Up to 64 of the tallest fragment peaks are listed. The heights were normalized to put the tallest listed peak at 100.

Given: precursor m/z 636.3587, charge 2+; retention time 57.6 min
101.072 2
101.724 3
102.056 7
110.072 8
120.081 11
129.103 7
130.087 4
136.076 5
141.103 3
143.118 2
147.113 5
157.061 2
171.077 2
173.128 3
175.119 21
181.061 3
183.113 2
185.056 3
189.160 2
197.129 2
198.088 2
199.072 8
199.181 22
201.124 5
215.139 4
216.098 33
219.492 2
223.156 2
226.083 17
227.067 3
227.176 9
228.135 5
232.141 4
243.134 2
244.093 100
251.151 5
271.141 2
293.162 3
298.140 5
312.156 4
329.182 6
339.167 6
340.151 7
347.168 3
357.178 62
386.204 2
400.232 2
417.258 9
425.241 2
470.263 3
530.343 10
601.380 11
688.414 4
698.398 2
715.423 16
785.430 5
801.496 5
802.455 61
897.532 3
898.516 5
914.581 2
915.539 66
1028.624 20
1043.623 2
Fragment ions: y1 +R 175.119, y2 +G 232.141, y5 +K(gg)LQ 715.423, y6 +S 802.455, y7 +I 915.539, y8 +I 1028.624, b2 +NE 244.093, b3 +I 357.178, b4 +I 470.263, y5-17 698.398, y6-17 785.430, y7-18 897.532, y7-17 898.516, b2-18 226.083, b2-17 227.067, b3-18 339.167, b3-17 340.151, a2 216.098, a3 329.182, int IS-28 173.128, int IS-18 183.113, int II-28 199.181, int IS 201.124, int EI-28 215.139, int II 227.176, int EI 243.134, imm Q 101.072, imm E 102.056
ID: NEIISK(gg)LQGR
Confidence: 0.99
Alternatives: none found
Modifications: a diglycine remnant of ubiquitin on K6
Chemical formula: C53H94N18O18
Calculated monoisotopic mass: 1270.6993 Da
Bond coverage: 6 of 9
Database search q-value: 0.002
Protein: Phosphorylase b kinase regulatory subunit alpha, liver isoform (PHKA2, P46019)

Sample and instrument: Organism of origin: Homo sapiens. Sample details: strain: U2OS; material: cells; treatment: MG132 (proteasome inhibitor); dose: 10 µM; time: 4 h; medium: DMEM with 10% fetal bovine serum; extract: diGly (K-ε-GG) antibody enrichment; fraction: pool P1. Proteins were cut into peptides with trypsin. The instrument was Q Exactive, and the fragmentation method was HCD.